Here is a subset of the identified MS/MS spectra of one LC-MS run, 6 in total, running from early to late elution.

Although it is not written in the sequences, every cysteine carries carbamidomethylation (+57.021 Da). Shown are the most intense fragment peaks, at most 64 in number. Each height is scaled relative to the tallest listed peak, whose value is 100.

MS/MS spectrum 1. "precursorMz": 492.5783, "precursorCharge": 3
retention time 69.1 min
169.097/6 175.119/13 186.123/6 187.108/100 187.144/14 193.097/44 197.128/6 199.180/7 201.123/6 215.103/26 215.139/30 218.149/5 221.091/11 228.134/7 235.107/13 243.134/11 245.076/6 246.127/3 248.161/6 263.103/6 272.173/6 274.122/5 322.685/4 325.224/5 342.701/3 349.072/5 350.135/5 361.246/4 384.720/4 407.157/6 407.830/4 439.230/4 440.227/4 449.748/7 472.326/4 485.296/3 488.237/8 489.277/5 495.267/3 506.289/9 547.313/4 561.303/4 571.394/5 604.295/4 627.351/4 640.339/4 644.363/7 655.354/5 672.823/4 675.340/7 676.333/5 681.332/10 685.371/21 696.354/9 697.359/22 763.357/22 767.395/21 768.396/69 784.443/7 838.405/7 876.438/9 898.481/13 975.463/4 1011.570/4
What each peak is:
m/z 175.119: y1 +R
m/z 561.303: y4 +EKE
m/z 676.333: y5 +D
m/z 763.357: y6 +S
m/z 876.438: y7 +L
m/z 495.267: y8++ +L
m/z 243.134: b2 +LE
m/z 672.823: y11-H2O++
m/z 215.139: a2
Candidates:
1. LEEDLLSDEKER (prob. 90%)
Calculated monoisotopic mass: 1474.7151 Da | Mass error: -1.4 ppm | Cleavages seen: 7 of 11 | From protein: Anthranilate synthase component 1 (trpE, O66849) | Protein's organism: Aquifex aeolicus | Observed mass: 1474.713 Da

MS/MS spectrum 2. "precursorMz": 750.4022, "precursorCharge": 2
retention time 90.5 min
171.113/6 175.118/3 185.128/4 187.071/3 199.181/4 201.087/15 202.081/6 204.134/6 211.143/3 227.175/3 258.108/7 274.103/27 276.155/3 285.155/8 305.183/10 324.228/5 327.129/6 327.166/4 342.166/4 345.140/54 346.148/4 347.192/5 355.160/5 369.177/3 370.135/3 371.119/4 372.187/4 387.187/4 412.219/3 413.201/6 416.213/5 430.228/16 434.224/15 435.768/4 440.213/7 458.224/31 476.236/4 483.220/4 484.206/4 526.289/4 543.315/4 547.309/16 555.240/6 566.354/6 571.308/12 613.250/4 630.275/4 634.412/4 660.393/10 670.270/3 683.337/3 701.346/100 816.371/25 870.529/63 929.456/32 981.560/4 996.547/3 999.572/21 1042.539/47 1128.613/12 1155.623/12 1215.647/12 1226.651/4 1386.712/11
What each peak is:
m/z 204.134: y2 +GK
m/z 305.183: y3 +T
m/z 434.224: y4 +E
m/z 547.309: y5 +I
m/z 660.393: y6 +I
m/z 870.529: y8 +PI
m/z 435.768: y8++
m/z 999.572: y9 +E
m/z 1128.613: y10 +E
m/z 1215.647: y11 +S
m/z 1386.712: y13 +GN
m/z 171.113: b2 +IG
m/z 285.155: b3 +N
m/z 372.187: b4 +S
m/z 630.275: b6 +EE
m/z 416.213: y4-H2O
m/z 981.560: y9-H2O
m/z 355.160: b4-NH3
m/z 483.220: b5-H2O
m/z 484.206: b5-NH3
m/z 613.250: b6-NH3
m/z 324.228: internal PII
m/z 566.354: internal PIIIE
Candidates:
1. IGNSEEPIIIETGK (prob. 99%)
Calculated monoisotopic mass: 1498.7879 Da | Mass error: +1.3 ppm | Cleavages seen: 11 of 13 | From protein: Polyribonucleotide nucleotidyltransferase (pnp, O66593) | Protein's organism: Aquifex aeolicus | Observed mass: 1498.790 Da
Probable second peptide in the scan: SGEAIIIDPGAEAEK, charge 2, m/z 750.38; its peaks: b3 274.103, y2 276.155, b4 345.140, y3 347.192, b5 458.224, y4 476.236, b6 571.308, y7 701.346, y8 816.371, y9 929.456, y10 1042.539, y11 1155.623

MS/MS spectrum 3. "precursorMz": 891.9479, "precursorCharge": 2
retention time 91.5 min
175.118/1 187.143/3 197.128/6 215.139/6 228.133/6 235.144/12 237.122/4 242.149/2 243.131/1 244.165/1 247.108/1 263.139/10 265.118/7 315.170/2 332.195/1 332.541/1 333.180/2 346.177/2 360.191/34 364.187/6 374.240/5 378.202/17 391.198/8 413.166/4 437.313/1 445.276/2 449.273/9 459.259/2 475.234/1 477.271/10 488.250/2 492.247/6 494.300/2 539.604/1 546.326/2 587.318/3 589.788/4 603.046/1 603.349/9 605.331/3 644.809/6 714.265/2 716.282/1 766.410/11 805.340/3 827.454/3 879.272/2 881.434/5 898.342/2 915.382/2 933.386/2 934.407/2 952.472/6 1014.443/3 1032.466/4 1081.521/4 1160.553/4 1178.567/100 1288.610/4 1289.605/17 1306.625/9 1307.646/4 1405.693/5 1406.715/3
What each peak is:
m/z 374.240: y4
m/z 445.276: y5 +A
m/z 546.326: y6 +T
m/z 603.349: y7 +G
m/z 766.410: y8 +Y
m/z 881.434: y9 +D
m/z 952.472: y10 +A
m/z 1081.521: y11 +E
m/z 1178.567: y12 +P
m/z 589.788: y12++
m/z 1306.625: y13 +Q
m/z 1405.693: y14 +V
m/z 215.139: b2 +IT
m/z 378.202: b3 +Y
m/z 477.271: b4 +V
m/z 605.331: b5 +Q
m/z 1160.553: y12-H2O
m/z 1288.610: y13-H2O
m/z 1289.605: y13-NH3
m/z 644.809: y13-H2O++
m/z 197.128: b2-H2O
m/z 360.191: b3-H2O
m/z 459.259: b4-H2O
m/z 587.318: b5-H2O
m/z 187.143: a2
m/z 449.273: a4
m/z 228.133: internal VQ
m/z 235.144: internal YV-CO
m/z 237.122: internal TY-CO
m/z 247.108: internal TY-H2O
m/z 263.139: internal YV
m/z 265.118: internal TY
m/z 346.177: internal TYV-H2O
m/z 364.187: internal TYV
m/z 391.198: internal YVQ
m/z 413.166: internal PEAD
m/z 488.250: internal YVQP
m/z 492.247: internal TYVQ
Candidates:
1. ITYVQPEADYGTAGAVK (prob. 99%)
Calculated monoisotopic mass: 1781.8836 Da | Mass error: -1.3 ppm | Cleavages seen: 12 of 16 | From protein: Mannose-1-phosphate guanyltransferase (mpg, O66933) | Protein's organism: Aquifex aeolicus | Observed mass: 1781.881 Da

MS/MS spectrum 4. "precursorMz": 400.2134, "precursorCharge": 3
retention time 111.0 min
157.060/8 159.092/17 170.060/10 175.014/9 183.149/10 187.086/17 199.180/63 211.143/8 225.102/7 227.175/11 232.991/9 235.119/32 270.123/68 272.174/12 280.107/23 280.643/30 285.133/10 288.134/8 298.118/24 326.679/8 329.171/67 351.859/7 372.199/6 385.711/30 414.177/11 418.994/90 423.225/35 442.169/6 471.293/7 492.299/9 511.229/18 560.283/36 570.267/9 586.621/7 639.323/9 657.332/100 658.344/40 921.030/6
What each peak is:
m/z 423.225: y3 +FEK
m/z 560.283: y4 +H
m/z 280.643: y4++
m/z 657.332: y5 +P
m/z 329.171: y5++
m/z 385.711: y6++ +L
m/z 639.323: y5-H2O
m/z 298.118: b2-H2O
m/z 288.134: a2
m/z 183.149: internal LP-CO
m/z 199.180: internal IL-CO
m/z 211.143: internal LP
m/z 227.175: internal IL
m/z 235.119: internal PH
m/z 285.133: internal HF
m/z 414.177: internal HFE
m/z 511.229: internal PHFE
m/z 159.092: imm(W)
Candidates:
1. EWILPHFEK (prob. 99%)
Calculated monoisotopic mass: 1197.6182 Da | Mass error: +0.1 ppm | Cleavages seen: 4 of 8 | From protein: Spermatogenesis-associated protein 20-like TRX domain-containing protein (aq_2146, O67902) | Protein's organism: Aquifex aeolicus | Observed mass: 1197.618 Da

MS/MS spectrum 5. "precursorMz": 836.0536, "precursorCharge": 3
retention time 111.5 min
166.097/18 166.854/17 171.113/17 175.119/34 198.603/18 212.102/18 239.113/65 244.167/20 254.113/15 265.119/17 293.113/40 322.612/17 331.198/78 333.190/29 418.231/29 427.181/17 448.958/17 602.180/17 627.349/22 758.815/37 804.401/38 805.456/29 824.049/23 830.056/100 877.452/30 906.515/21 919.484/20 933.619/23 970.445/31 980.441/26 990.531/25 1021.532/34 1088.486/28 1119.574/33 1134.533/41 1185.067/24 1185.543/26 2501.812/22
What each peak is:
m/z 331.198: y3 +PSK
m/z 418.231: y4 +S
m/z 877.452: y8
m/z 990.531: y9 +I
m/z 1119.574: y10 +E
m/z 1134.533: y20++
m/z 1185.067: y21++ +T
m/z 239.113: b2 +HT
m/z 427.181: b4 +GM
m/z 758.815: b13++
m/z 1088.486: b19++
m/z 970.445: b17-H2O++
m/z 830.056: precursor-H2O+++
Candidates:
1. HTGMVYSSNLCHEIVQTMSPSK (prob. 90%)
Calculated monoisotopic mass: 2505.1451 Da | Mass error: -2.4 ppm | Cleavages seen: 8 of 21 | From protein: Ribonucleoside-diphosphate reductase subunit alpha (nrdA, O66503) | Protein's organism: Aquifex aeolicus | Observed mass: 2505.139 Da

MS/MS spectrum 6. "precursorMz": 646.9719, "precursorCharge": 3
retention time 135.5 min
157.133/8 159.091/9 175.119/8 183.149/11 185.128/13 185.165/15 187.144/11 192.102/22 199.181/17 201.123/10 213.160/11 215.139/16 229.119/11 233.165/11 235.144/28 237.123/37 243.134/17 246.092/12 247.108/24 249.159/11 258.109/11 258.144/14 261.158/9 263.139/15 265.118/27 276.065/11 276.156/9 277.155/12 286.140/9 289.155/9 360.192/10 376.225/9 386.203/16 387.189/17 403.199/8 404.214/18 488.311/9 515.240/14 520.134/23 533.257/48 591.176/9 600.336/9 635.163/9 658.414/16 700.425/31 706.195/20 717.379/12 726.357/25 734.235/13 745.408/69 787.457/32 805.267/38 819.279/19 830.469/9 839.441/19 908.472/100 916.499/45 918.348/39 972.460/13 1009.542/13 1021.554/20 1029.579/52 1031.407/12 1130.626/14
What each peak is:
m/z 276.156: y2 +EK
m/z 404.214: y3 +Q
m/z 533.257: y4 +E
m/z 745.408: y6 +VI
m/z 908.472: y7 +Y
m/z 1021.554: y8 +I
m/z 734.235: b6
m/z 805.267: b7 +A
m/z 918.348: b8 +L
m/z 258.144: y2-H2O
m/z 386.203: y3-H2O
m/z 387.189: y3-NH3
m/z 376.225: internal IYV
m/z 520.134: internal DCDE
Candidates:
1. VDCDEDALIYVIEQEK (prob. 99%)
Calculated monoisotopic mass: 1937.8928 Da | Mass error: +0.5 ppm | Cleavages seen: 8 of 15 | From protein: Histidine biosynthesis bifunctional protein HisIE (hisI, O67780) | Protein's organism: Aquifex aeolicus | Observed mass: 1937.894 Da

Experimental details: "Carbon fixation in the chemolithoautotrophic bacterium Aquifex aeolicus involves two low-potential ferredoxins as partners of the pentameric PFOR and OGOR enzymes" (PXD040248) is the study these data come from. Sample: Aquifex aeolicus. Sample conditions: strain: VF5; material: cells; medium: SME mineral medium with thiosulfate under H2/CO2; time: late exponential phase; extract: total protein extract (5% SDS), S-Trap digestion. The sample was digested using trypsin. Acquired on Q Exactive with HCD.